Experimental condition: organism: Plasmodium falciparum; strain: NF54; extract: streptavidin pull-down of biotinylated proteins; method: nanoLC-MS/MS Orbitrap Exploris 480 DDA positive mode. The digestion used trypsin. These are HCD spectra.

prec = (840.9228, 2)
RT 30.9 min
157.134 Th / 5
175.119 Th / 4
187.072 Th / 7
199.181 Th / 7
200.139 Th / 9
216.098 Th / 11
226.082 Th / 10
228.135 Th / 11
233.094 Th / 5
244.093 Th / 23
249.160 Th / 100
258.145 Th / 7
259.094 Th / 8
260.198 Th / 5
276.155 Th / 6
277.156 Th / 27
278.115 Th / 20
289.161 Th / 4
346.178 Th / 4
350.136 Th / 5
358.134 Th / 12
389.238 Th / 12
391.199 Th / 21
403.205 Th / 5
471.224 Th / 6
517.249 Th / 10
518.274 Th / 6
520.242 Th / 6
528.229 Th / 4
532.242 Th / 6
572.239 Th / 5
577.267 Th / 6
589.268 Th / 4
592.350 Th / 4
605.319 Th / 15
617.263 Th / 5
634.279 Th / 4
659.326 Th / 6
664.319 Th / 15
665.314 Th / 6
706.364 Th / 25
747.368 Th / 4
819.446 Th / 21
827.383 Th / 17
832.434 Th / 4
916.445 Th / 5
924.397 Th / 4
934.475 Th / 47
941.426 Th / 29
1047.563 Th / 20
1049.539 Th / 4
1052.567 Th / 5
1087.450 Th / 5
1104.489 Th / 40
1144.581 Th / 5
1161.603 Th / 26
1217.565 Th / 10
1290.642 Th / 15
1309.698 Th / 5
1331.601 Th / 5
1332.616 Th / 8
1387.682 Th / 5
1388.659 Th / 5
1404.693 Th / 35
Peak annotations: 276.155 = y_2 +EK; 389.238 = y_3 +L; 605.319 = y_5 +SE; 706.364 = y_6 +T; 819.446 = y_7 +L; 934.475 = y_8 +D; 1047.563 = y_9 +I; 1161.603 = y_10 +N; 1290.642 = y_11 +E; 1404.693 = y_12 +N; 277.156 = b_2 +YI; 391.199 = b_3 +N; 520.242 = b_4 +E; 634.279 = b_5 +N; 747.368 = b_6 +I; 258.145 = y_2-H2O; 1144.581 = y_10-NH3; 617.263 = b_5-NH3; 1387.682 = b_12-H2O; 1388.659 = b_12-NH3; 249.160 = a_2; 200.139 = int(IN-CO); 216.098 = int(NE-CO); 226.082 = int(NE-H2O); 228.135 = int(IN); 244.093 = int(NE); 358.134 = int(NEN); 471.224 = int(INEN)
Sequence: YINENIDLTSELEK - 0.99
Modifications: none
Chemical formula: C73H117N17O28
Calculated mass: 1679.8254 Da
Intensity explained: 63%
Backbone bonds with an ion: 10 of 13
Precursor neutral mass: 1679.831 Da
Order not shown by the fragments: Y1-I2, S10-E11, E13-K14
Another precursor seems to contribute: GEYNLYNYFNNNR/2 at m/z 840.88, with 175.119 = y_1; 187.072 = b_2; 289.161 = y_2; 350.136 = b_3; 403.205 = y_3; 517.249 = y_4; 577.267 = b_5; 664.319 = y_5; 827.383 = y_6; 941.426 = y_7; 1104.489 = y_8; 1217.565 = y_9